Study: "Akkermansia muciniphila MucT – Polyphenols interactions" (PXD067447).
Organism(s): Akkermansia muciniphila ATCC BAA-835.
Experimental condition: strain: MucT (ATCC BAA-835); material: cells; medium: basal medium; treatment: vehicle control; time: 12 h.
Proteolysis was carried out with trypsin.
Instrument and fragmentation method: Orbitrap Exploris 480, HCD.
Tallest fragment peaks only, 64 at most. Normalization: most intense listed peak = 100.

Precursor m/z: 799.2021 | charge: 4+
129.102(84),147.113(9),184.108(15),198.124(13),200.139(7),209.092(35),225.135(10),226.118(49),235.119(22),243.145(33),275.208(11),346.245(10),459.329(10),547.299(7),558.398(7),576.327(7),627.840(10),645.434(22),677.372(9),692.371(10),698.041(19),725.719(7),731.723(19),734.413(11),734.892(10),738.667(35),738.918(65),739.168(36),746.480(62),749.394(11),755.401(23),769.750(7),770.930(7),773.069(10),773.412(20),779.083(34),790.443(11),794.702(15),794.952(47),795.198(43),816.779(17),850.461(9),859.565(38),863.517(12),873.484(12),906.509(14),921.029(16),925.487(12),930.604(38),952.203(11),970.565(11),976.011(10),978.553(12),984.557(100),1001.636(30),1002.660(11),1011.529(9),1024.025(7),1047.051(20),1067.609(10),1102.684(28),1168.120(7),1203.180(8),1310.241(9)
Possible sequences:
1) NKPHVNVGTIGHVDHGKTSLTAAITSVLAKK [99%]
Formula: C140H237N43O42 | Monoisotopic mass: 3192.7731 Da | Error: +1.9 ppm | Bond coverage: 20 of 30 | Taxon: Akkermansia muciniphila | Residues whose order the peaks leave open: N1-K2, N6-V7, G8-I10, G11-H12, H15-L20
Peak annotations: 129.102 (y1-18), 147.113 (y1), 200.139 (int. AK), 225.135 (b2-18), 226.118 (b2-17), 235.119 (int. PH), 243.145 (b2), 275.208 (y2), 346.245 (y3), 459.329 (y4), 547.299 (int. PHVNV), 558.398 (y5), 576.327 (b5), 627.840 (b12^2), 645.434 (y6), 677.372 (b13^2), 698.041 (b20^3), 731.723 (b21^3), 734.892 (b14^2), 738.667 (y29^4), 738.918 (y29^4 iso1), 739.168 (y29^4 iso2), 746.480 (y7), 755.401 (b22^3), 779.083 (b23^3), 794.702 (precursor-18^4), 794.952 (precursor-17^4), 795.198 (precursor-17^4 iso1), 816.779 (b24^3), 850.461 (b25^3), 859.565 (y8), 863.517 (y17^2), 906.509 (y27^3), 921.029 (y18^2), 930.604 (y9), 952.203 (y28^3), 970.565 (y19^2), 984.557 (y29^3), 1001.636 (y10), 1067.609 (y21^2), 1102.684 (y11), 1168.120 (b23^2), 1203.180 (y24^2)